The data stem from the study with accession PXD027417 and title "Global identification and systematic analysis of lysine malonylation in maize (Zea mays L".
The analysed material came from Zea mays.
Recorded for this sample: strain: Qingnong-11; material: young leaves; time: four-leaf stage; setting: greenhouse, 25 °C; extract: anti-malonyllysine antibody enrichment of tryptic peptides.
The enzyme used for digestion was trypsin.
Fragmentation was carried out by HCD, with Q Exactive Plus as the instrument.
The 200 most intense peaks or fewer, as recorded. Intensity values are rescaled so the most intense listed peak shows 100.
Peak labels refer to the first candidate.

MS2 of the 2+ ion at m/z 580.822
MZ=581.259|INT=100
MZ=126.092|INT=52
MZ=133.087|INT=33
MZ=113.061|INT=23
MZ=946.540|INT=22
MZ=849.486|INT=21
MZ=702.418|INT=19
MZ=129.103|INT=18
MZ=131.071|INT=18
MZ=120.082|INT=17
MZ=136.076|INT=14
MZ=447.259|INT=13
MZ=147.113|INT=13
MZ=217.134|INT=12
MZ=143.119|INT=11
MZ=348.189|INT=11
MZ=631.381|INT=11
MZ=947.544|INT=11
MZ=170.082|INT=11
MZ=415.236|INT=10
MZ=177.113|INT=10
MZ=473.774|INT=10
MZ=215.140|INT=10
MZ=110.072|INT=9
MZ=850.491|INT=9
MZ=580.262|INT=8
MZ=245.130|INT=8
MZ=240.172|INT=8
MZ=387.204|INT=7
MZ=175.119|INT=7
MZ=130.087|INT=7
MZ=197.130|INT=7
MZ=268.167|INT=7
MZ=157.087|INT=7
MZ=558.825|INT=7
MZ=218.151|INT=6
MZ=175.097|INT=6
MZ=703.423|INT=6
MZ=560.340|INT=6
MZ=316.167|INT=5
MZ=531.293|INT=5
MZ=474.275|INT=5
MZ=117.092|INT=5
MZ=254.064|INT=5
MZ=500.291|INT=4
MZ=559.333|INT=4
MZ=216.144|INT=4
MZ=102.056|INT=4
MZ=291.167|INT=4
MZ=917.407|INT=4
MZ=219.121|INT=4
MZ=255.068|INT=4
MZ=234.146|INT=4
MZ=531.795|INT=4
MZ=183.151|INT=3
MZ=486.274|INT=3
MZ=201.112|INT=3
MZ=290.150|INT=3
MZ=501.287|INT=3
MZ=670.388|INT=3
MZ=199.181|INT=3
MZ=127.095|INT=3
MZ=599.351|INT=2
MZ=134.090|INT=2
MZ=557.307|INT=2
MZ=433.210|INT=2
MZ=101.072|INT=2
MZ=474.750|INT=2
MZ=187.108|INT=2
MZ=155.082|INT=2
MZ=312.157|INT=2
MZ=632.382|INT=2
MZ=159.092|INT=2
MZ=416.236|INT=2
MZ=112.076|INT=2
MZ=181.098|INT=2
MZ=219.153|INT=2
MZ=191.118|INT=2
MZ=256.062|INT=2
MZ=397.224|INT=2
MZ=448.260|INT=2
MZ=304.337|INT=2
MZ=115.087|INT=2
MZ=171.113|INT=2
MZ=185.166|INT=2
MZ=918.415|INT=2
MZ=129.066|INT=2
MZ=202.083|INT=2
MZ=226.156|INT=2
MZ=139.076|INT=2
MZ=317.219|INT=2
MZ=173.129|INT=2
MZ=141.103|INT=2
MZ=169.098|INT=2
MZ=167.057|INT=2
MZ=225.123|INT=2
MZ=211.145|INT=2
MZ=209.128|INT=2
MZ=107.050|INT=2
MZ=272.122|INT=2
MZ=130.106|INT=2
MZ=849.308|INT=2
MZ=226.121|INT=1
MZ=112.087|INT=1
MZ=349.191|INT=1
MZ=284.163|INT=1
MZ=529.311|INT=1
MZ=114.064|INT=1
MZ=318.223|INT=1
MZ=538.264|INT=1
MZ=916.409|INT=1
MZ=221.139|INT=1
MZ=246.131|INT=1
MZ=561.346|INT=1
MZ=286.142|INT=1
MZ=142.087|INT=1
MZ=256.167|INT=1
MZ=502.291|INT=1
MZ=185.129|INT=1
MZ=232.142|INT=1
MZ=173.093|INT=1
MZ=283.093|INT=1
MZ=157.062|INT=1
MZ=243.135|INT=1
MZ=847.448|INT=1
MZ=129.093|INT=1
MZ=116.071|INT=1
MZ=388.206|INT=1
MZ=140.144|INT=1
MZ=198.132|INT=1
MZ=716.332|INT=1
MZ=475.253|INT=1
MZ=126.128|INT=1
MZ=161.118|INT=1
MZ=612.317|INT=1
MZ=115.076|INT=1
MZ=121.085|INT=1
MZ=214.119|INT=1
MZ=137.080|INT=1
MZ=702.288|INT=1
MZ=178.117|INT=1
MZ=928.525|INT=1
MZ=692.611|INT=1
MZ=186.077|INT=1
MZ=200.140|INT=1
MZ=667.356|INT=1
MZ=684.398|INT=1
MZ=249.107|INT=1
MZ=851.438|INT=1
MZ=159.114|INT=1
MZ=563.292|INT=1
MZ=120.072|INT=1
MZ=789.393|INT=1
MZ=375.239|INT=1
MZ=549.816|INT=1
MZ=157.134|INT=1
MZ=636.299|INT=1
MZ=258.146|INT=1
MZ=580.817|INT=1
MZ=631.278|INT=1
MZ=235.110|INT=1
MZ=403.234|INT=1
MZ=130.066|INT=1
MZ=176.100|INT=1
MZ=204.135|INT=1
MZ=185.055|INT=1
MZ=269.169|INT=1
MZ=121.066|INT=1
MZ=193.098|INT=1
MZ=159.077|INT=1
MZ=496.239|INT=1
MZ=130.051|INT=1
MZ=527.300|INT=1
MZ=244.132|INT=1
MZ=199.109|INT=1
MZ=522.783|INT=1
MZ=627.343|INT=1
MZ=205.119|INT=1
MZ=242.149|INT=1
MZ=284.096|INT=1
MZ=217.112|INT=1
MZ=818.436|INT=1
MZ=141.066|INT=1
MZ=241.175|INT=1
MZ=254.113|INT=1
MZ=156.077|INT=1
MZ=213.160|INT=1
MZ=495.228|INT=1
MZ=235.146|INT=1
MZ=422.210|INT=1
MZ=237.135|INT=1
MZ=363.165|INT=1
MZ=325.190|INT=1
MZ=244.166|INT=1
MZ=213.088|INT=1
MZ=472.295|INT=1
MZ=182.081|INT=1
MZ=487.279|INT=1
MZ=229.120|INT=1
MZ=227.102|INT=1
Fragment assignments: 147.113 y1, 234.146 y2, 291.167 y3, 348.189 y4, 447.259 y5, 560.340 y6, 631.381 y7, 702.418 y8, 849.486 y9, 946.540 y10, 473.774 y10++, 312.157 b2, 129.103 y1-H2O, 130.087 y1-NH3, 928.525 y10-H2O, 187.108 a1, 284.163 a2, 580.817 parent++, 202.083 internal GGS, 214.119 internal VGG, 256.167 internal AAI, 290.150 internal FAA, 316.167 internal PFA, 387.204 internal PFAA, 403.234 internal FAAI, 500.291 internal PFAAI, 599.351 internal PFAAIV, 120.082 imm F, 121.085 imm F isotope, 235.146 y2 isotope, 349.191 y4 isotope, 388.206 internal PFAA isotope, 448.260 y5 isotope, 474.275 y10++ isotope, 501.287 internal PFAAI isotope, 502.291 internal PFAAI 2nd isotope, 561.346 y6 isotope, 632.382 y7 isotope, 703.423 y8 isotope, 850.491 y9 isotope, 947.544 y10 isotope
Peptide call: K[Malonyl]PFAAIVGGSK (0.99)
Molecular formula: C53H85N13O16
Calculated monoisotopic mass: 1159.6237 Da
Intensity explained: 30%
Bond coverage: 10 of 10
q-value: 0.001
Residues whose order the peaks leave open: none